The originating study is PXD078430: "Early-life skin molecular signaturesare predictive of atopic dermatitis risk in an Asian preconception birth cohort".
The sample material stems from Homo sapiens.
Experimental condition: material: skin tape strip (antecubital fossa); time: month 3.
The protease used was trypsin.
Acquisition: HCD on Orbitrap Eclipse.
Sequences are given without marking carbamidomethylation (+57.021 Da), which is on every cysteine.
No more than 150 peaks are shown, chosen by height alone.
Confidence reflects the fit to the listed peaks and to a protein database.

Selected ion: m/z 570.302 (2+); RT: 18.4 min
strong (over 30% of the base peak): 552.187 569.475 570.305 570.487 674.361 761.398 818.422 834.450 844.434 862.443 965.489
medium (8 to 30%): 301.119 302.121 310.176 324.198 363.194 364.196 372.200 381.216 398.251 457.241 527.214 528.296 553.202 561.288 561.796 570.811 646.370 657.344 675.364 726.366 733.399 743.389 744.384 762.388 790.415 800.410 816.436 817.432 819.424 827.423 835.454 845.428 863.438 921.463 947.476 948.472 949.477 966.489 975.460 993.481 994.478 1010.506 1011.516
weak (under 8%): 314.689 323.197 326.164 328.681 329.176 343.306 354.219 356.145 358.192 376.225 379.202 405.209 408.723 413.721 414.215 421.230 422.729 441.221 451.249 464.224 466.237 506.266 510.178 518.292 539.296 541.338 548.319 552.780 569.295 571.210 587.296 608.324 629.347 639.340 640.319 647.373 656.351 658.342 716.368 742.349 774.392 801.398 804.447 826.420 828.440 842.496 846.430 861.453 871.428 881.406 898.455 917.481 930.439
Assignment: QLRFESTMK
Confidence: moderate
Ions assigned: b5-H2O²⁺ at 328.68, b5-NH3²⁺ at 329.18, b6-H2O²⁺ at 372.20, y3 at 379.20, b3 at 398.25, y7-NH3²⁺ at 441.22, y4 at 466.24, y8²⁺ at 506.27, b4-NH3 at 528.30, parent-H2O²⁺ at 561.29, a5 at 646.37, a5+i at 647.37, b5-H2O at 656.35, b5-NH3 at 657.34, b5-NH3+i at 658.34, b5 at 674.36, b5+i at 675.36, a6 at 733.40, y6 at 742.35, b6-H2O at 743.39, b6 at 761.40, a7 at 834.45, a7+i at 835.45, b7-H2O at 844.43, b7 at 862.44, y7-NH3 at 881.41, y7 at 898.46, a8 at 965.49, a8+i at 966.49, b8-H2O at 975.46, b8 at 993.48, b8+i at 994.48, y8 at 1011.52